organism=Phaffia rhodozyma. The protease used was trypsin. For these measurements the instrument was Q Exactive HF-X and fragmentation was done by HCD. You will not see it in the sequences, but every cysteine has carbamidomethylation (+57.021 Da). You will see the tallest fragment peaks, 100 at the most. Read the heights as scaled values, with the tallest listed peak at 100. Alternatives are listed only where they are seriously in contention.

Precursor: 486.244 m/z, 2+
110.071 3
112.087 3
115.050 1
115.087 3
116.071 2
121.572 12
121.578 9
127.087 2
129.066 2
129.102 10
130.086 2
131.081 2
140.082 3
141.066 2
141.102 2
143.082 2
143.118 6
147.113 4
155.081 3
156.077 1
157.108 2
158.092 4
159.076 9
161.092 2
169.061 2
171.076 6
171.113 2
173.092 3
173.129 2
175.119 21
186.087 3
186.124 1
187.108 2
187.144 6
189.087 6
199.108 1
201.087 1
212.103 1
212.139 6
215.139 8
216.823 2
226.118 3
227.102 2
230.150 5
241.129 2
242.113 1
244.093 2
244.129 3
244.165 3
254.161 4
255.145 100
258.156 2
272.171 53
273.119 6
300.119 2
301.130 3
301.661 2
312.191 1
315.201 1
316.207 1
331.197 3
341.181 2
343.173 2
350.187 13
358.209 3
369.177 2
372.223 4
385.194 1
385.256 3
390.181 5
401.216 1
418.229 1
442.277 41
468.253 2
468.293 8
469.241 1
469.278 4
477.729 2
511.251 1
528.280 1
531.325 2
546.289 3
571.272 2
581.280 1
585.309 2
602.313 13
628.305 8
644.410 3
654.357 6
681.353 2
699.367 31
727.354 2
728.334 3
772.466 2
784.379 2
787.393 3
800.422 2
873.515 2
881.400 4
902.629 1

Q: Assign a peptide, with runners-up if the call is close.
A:
  TGNPPSSPSK: secure

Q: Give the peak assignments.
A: 147.113 y1; 331.197 y3; 418.229 y4; 602.313 y6; 301.661 y6(2+); 699.367 y7; 350.187 y7(2+); 159.076 b2; 273.119 b3; 129.102 y1-H2O; 130.086 y1-NH3; 244.129 y5-H2O(2+); 681.353 y7-H2O; 341.181 y7-H2O(2+); 141.066 b2-H2O; 131.081 a2; 477.729 prec-NH3(2+)

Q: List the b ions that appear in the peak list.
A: b2 and b3.

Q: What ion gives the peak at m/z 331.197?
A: Peak at m/z 331.197, assigned y3: the last 3 residues (PSK), charge 1+.

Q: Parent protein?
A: non-specific serine/threonine protein kinase (A0A0F7ST16), residues 28 to 37.

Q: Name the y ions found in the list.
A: y1, y3, y4, y6 and y7.